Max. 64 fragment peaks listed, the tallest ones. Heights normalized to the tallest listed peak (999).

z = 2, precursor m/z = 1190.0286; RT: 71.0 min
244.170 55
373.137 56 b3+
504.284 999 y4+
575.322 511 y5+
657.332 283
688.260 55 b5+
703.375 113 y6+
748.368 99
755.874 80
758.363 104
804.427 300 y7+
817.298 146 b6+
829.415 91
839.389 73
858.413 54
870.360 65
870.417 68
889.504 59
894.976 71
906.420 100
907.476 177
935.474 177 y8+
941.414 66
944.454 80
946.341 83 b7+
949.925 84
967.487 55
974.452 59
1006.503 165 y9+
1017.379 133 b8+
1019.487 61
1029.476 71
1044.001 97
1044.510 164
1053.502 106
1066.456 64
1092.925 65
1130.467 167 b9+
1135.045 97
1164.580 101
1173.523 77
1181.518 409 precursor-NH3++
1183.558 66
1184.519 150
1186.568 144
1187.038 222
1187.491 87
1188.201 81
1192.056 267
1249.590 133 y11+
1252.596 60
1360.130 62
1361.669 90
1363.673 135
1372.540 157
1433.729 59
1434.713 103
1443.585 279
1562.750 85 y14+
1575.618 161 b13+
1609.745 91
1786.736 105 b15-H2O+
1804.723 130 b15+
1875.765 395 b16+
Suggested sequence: DQEEWEEAINEAMTQAPLM(ox)K
Estimated probability: 99%
Theoretical neutral mass: 2378.0406 Da
Precursor error: +0.8 ppm
Matched intensity: 48%
Bond coverage: 12 of 19
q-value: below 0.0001
Neutral mass: 2378.043 Da

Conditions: Source organism: Arabidopsis thaliana. The sample: extract: IgG bead affinity purification, in-gel tryptic digest. Proteins were subjected to digestion with trypsin. The instrument used was maXis.